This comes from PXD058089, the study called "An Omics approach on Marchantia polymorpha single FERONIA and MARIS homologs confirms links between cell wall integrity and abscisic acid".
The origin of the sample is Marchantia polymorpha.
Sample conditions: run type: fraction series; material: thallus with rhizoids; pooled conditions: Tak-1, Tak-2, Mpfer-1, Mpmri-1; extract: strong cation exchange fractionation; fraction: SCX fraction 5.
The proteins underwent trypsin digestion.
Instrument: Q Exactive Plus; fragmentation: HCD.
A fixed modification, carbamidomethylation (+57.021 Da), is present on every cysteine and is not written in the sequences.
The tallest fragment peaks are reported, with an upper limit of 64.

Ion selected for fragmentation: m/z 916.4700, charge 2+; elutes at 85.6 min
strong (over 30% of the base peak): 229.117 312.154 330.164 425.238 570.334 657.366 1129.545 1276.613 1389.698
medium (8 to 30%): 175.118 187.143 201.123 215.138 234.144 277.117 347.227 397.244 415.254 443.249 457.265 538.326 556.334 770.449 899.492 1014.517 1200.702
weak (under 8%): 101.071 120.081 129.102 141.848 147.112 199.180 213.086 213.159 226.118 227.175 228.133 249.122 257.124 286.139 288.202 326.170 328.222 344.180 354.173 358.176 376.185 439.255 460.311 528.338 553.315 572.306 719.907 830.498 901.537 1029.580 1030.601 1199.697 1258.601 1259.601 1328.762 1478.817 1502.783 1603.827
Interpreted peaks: 175.118 -> y1 +R, 288.202 -> y2 +L, 570.334 -> y5 +PGQ, 657.366 -> y6 +S, 770.449 -> y7 +L, 899.492 -> y8 +E, 1014.517 -> y9 +D, 1129.545 -> y10 +D, 1276.613 -> y11 +F, 1389.698 -> y12 +I, 1502.783 -> y13 +I, 1603.827 -> y14 +T, 229.117 -> b2 +VE, 330.164 -> b3 +T, 443.249 -> b4 +I, 556.334 -> b5 +I, 1258.601 -> y11-H2O, 312.154 -> b3-H2O, 425.238 -> b4-H2O, 538.326 -> b5-H2O, 201.123 -> a2, 415.254 -> a4, 528.338 -> a5, 187.143 -> internal TI-CO, 199.180 -> internal II-CO, 215.138 -> internal TI, 227.175 -> internal II, 326.170 -> internal ETI-H2O, 328.222 -> internal TII, 344.180 -> internal ETI, 457.265 -> internal ETII, 101.071 -> Q immonium, 120.081 -> F immonium, 1259.601 -> y11-H2O 13C
Likeliest peptide: VETIIFDDELSPGQLR (high)
Mods: none
Molecular formula: C81H130N20O28
Calculated mass: 1830.9363 Da
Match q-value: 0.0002
Neutral mass: 1830.925 Da
Probable co-eluting peptide: EFVQQGLQAGELAIISK/2 at m/z 916.00, with 147.112 -> y1, 234.144 -> y2, 277.117 -> b2, 347.227 -> y3, 376.185 -> b3, 460.311 -> y4, 830.498 -> y8, 901.537 -> y9, 1199.697 -> y12